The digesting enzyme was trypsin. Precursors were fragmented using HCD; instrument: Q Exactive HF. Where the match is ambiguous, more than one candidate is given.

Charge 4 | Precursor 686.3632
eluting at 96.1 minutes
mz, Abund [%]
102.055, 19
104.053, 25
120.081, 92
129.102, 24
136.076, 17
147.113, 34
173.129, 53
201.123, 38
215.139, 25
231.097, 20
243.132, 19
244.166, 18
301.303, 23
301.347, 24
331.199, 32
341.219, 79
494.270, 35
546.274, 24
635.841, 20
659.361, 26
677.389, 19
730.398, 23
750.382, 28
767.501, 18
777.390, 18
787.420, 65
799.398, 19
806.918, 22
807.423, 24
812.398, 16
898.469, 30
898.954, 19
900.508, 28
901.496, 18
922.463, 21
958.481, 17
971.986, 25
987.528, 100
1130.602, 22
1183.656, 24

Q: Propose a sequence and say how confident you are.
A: NRQFIAGLTELNDSPVPLELERCK
Certainty: confident, 99%
Other possibilities: -

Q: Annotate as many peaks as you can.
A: imm(E) (102.055), imm(F) (120.081), y1-H2O (129.102), y1 (147.113), LT internal (215.139), TE internal (231.097), EL internal (243.132), y8++ (494.270), b4 (546.274), y11++ (635.841), b5 (659.361), b6 (730.398), y13++ (750.382), y6 (777.390), b7 (787.420), y14++ (806.918), y14++ iso1 (807.423), b8 (900.508), y8 (987.528), b10 (1130.602), y10 (1183.656)

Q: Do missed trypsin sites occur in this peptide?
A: 2 altogether: after R2 and R22.